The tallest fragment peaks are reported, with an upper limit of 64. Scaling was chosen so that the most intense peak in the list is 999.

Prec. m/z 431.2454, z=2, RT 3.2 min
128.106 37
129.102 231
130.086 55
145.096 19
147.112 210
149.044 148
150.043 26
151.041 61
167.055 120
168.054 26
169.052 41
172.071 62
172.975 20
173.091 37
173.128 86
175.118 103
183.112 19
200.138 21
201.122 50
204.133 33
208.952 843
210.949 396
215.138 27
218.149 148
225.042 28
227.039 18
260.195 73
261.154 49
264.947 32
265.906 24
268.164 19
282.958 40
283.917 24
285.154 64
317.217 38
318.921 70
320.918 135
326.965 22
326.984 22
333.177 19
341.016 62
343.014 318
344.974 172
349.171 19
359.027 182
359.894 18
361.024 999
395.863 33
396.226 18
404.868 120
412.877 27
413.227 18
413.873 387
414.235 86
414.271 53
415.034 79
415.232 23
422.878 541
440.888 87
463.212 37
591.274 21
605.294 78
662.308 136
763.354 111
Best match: KKPTMEK
Probability: 0.85
Alternative assignments: none of these (0.15)
Modifications: none
Precursor error: -3.2 ppm
Intensity explained: 9%
Bonds covered: 2 of 6
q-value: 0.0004
Precursor neutral mass: 860.476 Da
Stretches of unproven order: P3-E6
Annotation: 129.102 y1-H2O+, 130.086 y1-NH3+, 147.112 y1+, 285.154 b5-NH3++, 605.294 y5+
Probably co-isolated: VTAQNSDK (2+, m/z 431.72): 201.122 b2+, 349.171 y3+, 463.212 y4+, 591.274 y5+, 662.308 y6+, 763.354 y7+

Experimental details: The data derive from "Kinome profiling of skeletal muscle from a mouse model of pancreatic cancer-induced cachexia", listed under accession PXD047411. The sample was taken from Mus musculus. Digestion of the proteins employed trypsin. For these measurements the instrument was Q Exactive HF and fragmentation was done by HCD.